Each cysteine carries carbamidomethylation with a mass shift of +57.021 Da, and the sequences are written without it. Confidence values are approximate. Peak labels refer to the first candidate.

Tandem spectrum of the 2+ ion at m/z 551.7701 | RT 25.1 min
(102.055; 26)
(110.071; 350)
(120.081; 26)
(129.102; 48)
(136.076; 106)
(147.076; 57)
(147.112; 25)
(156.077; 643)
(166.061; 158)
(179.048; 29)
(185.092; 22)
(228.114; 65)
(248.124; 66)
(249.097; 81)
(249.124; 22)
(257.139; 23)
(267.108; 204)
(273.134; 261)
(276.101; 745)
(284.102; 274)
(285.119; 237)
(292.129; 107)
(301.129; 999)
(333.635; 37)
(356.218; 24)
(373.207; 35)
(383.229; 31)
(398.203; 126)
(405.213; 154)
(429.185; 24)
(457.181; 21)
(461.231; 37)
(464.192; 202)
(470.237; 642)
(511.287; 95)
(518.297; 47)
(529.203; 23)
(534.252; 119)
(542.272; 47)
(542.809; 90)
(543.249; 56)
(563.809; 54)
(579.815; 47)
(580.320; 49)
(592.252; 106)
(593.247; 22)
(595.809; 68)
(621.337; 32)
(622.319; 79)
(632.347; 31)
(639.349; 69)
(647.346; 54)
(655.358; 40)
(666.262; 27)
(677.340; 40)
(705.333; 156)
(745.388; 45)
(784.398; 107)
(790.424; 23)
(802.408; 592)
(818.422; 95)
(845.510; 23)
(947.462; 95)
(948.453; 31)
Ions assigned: 301.13 [b2] | 156.08 [y1] | 470.24 [y7 2+] | 802.41 [y6] | 110.07 [immonium H] | 273.13 [a2] | 285.12 [y2] | 267.11 [y2-H2O] | 464.19 [b3] | 705.33 [b5] | 405.21 [int YQL] | 398.20 [y3] | 784.40 [y6-H2O] | 292.13 [int YQ] | 136.08 [immonium Y] | 592.25 [b4] | 947.46 [b7] | 818.42 [b6] | 511.29 [y4] | 622.32 [y5-NH3] | 639.35 [y5] | 518.30 [int YQLI] | 542.27 [int HYQL] | 677.34 [a5] | 461.23 [y7-H2O 2+] | 621.34 [y5-H2O] | 948.45 [b7 13C] | 102.06 [immonium E] | 429.19 [int HYQ] | 356.22 [int LIE] | 790.42 [a6] | 593.25 [b4 13C]
Match: YHYQLIEH (confidence 99%)
PTMs: none
Formula: C52H71N13O14
Theoretical neutral mass: 1101.5243 Da
Intensity explained: 70%
Bond coverage: 7 of 7
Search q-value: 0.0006
Neutral mass: 1101.526 Da
Residues whose order the peaks leave open: none

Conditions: Sample conditions: run type: standard; material: synthetic tryptic peptide pool. The measurements used Orbitrap Fusion ETD as the mass spectrometer and HCD for fragmentation. Source: synthetic peptides.